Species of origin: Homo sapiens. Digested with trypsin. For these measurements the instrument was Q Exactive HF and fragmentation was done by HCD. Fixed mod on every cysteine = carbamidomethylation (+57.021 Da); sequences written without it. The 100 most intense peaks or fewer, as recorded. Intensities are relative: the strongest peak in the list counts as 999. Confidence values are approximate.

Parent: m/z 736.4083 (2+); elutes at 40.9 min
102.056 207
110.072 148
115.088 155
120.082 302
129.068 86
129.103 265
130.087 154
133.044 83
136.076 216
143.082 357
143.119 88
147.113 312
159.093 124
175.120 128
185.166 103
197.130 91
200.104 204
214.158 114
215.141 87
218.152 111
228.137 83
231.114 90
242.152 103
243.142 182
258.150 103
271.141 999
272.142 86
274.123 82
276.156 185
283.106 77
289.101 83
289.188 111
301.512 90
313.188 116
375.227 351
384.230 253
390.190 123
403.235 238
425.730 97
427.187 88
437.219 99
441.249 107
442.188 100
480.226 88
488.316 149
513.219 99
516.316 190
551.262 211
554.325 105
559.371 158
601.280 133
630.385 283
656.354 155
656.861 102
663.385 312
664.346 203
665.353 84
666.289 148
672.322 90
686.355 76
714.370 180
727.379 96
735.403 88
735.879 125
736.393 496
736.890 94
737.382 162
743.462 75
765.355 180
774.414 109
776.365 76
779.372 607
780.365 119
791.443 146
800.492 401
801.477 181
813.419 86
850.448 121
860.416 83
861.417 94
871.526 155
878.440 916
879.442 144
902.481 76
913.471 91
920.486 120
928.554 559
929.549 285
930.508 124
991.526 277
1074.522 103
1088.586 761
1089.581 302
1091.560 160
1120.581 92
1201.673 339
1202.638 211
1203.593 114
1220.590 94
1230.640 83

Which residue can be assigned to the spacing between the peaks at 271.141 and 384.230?
Spacing 113.089 -> leucine or isoleucine (L/I), residue mass 113.084.

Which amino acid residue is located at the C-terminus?
It is lysine (K).

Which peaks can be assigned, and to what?
147.113 [y1+], 276.156 [y2+], 375.227 [y3+], 488.316 [y4+], 630.385 [y6+], 743.462 [y7+], 800.492 [y8+], 871.526 [y9+], 928.554 [y10+], 1088.586 [y11+], 1201.673 [y12+], 143.082 [b2+], 271.141 [b3+], 384.230 [b4+], 601.280 [b6+], 672.322 [b7+], 913.471 [b10+], 129.103 [y1-H2O+], 130.087 [y1-NH3+], 258.150 [y2-H2O+], 656.354 [y13-H2O++], 115.088 [a2+], 243.142 [a3+], 242.152 [internal AGL], 313.188 [internal AQL], 102.056 [immonium E], 133.044 [immonium C(cam)], 272.142 [b3+ isotope], 656.861 [y13-H2O++ isotope], 1089.581 [y11+ isotope]

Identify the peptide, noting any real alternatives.
AAQLCGAGLAAIVEK, confident